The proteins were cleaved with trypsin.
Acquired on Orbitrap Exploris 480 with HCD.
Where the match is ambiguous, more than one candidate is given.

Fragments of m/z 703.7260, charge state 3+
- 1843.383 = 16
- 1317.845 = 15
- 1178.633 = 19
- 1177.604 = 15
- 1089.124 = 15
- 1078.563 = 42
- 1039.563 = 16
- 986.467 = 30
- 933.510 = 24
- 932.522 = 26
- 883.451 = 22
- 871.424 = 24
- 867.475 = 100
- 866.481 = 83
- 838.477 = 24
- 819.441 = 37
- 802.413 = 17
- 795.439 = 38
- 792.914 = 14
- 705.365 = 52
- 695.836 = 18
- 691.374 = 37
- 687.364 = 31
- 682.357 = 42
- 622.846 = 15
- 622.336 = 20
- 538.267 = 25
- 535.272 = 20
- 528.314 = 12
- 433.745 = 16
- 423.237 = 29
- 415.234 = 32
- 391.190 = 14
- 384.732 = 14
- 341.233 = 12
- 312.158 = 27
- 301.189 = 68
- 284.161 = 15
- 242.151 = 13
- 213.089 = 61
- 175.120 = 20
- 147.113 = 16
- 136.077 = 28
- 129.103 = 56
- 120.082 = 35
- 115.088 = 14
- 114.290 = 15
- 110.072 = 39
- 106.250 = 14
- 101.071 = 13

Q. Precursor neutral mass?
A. (m/z − 1.00728) × 3 = 2108.156 Da.

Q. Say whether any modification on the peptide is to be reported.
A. No, nothing to report.

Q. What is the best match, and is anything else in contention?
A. ALRPEDLAPDVLQYLNPGK
Confidence: probable

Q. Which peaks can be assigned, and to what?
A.
101.071 → imm(Q)
129.103 → y1-H2O
136.077 → imm(Y)
147.113 → y1
284.161 → b5++
301.189 → y3
312.158 → int(PDV)
341.233 → b3
415.234 → y4
433.745 → b8++
528.314 → y5
622.336 → y11++
682.357 → b6
691.374 → y6
795.439 → b7
802.413 → y7-NH3
819.441 → y7
838.477 → a8
866.481 → b8
932.522 → y8
1078.563 → b10
1177.604 → b11

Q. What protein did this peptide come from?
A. Phosphohydrolase (C3Y92_11695, A0A4P6HMA4, Solidesulfovibrio carbinolicus), residues 398 to 416.

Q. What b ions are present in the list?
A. b3, b5, b6, b7, b8, b10 and b11.

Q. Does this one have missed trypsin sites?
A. It has none.